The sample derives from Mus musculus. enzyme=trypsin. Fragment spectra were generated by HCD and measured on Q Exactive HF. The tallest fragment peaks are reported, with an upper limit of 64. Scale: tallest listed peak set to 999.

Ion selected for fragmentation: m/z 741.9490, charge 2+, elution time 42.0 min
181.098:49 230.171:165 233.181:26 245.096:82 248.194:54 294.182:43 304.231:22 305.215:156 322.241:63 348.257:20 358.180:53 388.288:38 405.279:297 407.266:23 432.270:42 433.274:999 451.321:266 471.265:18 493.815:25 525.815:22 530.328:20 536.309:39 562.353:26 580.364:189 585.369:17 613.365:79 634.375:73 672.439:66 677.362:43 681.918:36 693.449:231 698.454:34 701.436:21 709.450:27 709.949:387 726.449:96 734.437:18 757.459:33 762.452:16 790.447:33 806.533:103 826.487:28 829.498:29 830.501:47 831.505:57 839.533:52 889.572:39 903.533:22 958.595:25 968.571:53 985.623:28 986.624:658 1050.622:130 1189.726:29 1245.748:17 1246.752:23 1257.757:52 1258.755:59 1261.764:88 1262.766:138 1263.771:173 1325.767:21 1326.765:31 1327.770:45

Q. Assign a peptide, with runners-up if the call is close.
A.
1. [TMTpro]-QPM[Oxidation]ILEK[TMTpro] (confidence 0.99)

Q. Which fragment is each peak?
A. 245.096 -> int. PM[Oxidation] | 305.215 -> tag ion | 358.180 -> int. PM[Oxidation]I | 405.279 -> a1 | 433.274 -> b1 | 451.321 -> y1 | 471.265 -> int. PM[Oxidation]IL | 493.815 -> y6-CH4SO 2+ | 525.815 -> y6 2+ | 530.328 -> b2 | 562.353 -> y2-H2O | 580.364 -> y2 | 613.365 -> b3-CH4SO | 677.362 -> b3 | 693.449 -> y3 | 709.949 -> prec-CH4SO 2+ | 726.449 -> b4-CH4SO | 762.452 -> a4 | 790.447 -> b4 | 806.533 -> y4 | 839.533 -> b5-CH4SO | 889.572 -> y5-CH4SO | 903.533 -> b5 | 968.571 -> b6-CH4SO | 986.624 -> y6-CH4SO | 1050.622 -> y6

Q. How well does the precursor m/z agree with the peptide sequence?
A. The calculated value is m/z 741.9459, and the resulting error is +4.2 ppm.